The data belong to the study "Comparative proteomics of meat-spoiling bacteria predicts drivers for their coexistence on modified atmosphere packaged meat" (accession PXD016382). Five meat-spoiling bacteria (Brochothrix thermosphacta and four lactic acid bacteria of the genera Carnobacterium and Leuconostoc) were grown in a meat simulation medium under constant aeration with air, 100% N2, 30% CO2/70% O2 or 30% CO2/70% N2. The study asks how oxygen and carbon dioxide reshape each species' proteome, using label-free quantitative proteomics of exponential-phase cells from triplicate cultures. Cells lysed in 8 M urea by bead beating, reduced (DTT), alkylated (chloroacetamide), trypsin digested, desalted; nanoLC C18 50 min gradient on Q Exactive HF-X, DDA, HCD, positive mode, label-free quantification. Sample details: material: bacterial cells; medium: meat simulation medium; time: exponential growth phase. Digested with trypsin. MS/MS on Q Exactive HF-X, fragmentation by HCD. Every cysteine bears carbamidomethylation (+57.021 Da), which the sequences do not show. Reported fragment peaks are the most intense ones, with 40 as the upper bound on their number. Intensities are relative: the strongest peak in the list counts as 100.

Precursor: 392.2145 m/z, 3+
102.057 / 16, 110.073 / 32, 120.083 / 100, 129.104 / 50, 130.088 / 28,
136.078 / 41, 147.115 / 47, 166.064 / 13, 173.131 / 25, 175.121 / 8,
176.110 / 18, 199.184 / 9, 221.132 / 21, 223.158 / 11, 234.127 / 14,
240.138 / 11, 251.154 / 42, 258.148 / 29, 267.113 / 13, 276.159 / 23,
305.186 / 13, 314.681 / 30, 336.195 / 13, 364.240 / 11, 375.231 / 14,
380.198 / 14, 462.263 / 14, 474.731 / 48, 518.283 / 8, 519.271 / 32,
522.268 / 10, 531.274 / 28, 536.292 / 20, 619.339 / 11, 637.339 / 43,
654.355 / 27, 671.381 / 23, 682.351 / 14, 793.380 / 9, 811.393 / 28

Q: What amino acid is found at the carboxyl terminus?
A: K (lysine).

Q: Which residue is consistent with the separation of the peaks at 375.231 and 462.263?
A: The peaks are 87.032 apart, matching serine (S) with residue mass 87.032.

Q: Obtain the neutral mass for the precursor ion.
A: Using (m/z − 1.00728) × 3, the mass is 1173.622 Da.

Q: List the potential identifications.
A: LLHEYGSVEK, 0.99

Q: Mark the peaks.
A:
102.057,imm(E)
110.073,imm(H)
129.104,y1-H2O
130.088,y1-NH3
136.078,imm(Y)
147.115,y1
199.184,a2
223.158,internal LH-CO
251.154,internal LH
258.148,y2-H2O
267.113,internal HE
276.159,y2
364.240,b3
375.231,y3
380.198,internal LHE
462.263,y4
474.731,y8++
522.268,y9-H2O++
531.274,y9++
682.351,y6
793.380,y7-H2O
811.393,y7

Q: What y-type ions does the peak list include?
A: y1, y2, y3, y4, y6, y7, y8 and y9.

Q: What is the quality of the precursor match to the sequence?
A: Theoretical m/z 392.2083; mass error +15.9 ppm.

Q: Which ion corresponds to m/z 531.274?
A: Identity of m/z 531.274: y9++ - the last 9 residues (LHEYGSVEK), charge 2+.

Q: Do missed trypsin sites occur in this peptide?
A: No.